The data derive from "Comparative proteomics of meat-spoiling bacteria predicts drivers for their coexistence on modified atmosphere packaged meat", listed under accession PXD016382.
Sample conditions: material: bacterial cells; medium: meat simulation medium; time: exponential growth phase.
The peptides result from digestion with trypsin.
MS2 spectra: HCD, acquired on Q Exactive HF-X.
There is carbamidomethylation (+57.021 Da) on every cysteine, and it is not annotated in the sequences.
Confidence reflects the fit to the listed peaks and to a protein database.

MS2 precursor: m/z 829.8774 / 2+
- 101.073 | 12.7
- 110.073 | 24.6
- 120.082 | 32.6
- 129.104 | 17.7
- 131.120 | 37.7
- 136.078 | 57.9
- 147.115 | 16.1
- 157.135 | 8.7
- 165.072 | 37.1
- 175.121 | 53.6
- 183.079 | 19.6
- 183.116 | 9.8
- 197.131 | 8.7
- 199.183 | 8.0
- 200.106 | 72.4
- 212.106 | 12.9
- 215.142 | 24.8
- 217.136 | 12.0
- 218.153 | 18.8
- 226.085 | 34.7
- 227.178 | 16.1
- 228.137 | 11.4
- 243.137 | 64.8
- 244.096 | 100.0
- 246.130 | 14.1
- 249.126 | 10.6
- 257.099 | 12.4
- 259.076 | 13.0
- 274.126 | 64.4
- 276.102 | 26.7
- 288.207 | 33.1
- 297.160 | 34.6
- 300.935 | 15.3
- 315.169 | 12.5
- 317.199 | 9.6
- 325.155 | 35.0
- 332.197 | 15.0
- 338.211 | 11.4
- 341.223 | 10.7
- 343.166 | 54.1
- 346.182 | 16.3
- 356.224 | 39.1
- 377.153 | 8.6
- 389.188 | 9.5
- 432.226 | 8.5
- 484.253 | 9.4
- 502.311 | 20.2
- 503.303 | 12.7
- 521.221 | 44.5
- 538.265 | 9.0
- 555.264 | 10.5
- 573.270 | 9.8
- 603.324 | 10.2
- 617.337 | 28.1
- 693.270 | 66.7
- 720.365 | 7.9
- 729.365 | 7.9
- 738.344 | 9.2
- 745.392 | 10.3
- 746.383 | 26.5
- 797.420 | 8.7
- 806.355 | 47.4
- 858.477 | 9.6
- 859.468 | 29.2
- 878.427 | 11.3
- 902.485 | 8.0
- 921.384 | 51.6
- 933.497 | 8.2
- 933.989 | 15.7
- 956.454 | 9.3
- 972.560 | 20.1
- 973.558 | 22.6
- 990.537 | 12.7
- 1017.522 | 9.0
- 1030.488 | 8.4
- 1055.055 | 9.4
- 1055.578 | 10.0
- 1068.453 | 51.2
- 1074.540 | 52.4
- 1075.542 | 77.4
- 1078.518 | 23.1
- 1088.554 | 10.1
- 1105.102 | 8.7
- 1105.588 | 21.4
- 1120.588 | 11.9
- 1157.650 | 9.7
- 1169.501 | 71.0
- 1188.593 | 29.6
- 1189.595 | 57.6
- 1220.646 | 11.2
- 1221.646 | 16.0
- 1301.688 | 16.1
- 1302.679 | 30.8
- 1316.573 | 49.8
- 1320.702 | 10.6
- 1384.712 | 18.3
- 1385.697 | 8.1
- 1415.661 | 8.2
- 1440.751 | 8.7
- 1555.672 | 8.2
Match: ENVFTFDIGDACDR
P(correct): 90%
Modified residues: only the fixed ones | Monoisotopic mass: 1657.7042 Da | Matched intensity: 30% | Bond coverage: 9 of 13 | Protein's organism: Carnobacterium maltaromaticum | Precursor neutral mass: 1657.740 Da
Peak identities:
175.12 y1
521.22 y4
693.27 y6
806.36 y7
921.38 y8
1068.45 y9
1169.50 y10
1316.57 y11
244.10 b2
343.17 b3
226.09 b2-18
325.16 b3-18
573.27 b5-18
315.17 a3
120.08 Imm-F